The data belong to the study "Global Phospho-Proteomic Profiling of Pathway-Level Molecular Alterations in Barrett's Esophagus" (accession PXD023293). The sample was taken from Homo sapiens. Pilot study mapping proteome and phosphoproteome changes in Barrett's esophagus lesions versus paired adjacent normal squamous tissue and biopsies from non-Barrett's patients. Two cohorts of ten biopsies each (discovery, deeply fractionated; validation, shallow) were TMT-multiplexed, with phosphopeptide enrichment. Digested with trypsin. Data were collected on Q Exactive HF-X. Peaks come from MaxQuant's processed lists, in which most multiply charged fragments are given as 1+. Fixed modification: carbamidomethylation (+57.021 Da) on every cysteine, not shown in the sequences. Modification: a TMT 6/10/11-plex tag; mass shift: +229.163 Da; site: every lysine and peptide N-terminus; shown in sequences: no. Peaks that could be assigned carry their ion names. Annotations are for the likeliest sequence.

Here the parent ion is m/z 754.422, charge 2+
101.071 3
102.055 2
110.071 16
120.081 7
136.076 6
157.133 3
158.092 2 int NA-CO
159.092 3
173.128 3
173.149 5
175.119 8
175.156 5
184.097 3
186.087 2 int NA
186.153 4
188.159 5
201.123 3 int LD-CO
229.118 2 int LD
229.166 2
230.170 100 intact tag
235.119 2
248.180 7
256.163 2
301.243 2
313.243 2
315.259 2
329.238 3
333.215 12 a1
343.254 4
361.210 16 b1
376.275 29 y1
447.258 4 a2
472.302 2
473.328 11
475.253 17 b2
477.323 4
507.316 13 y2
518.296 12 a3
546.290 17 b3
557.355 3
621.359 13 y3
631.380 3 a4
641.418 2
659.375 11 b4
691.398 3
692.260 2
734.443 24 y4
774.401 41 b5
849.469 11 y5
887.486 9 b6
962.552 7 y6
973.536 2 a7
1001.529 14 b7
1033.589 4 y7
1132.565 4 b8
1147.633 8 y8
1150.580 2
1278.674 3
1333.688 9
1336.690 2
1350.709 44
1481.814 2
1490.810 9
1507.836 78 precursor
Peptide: MNALDLNMK (0.99)
Modifications: only the fixed ones; Chemical formula: C59[13C]8H116N14[15N]2O18S2; Matched intensity: 70%; Bond coverage: 8 of 8; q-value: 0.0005; Protein match: Heme oxygenase 2 (HMOX2, P30519); Residues: 206-214; Organism: Homo sapiens; Precursor neutral mass: 1506.829 Da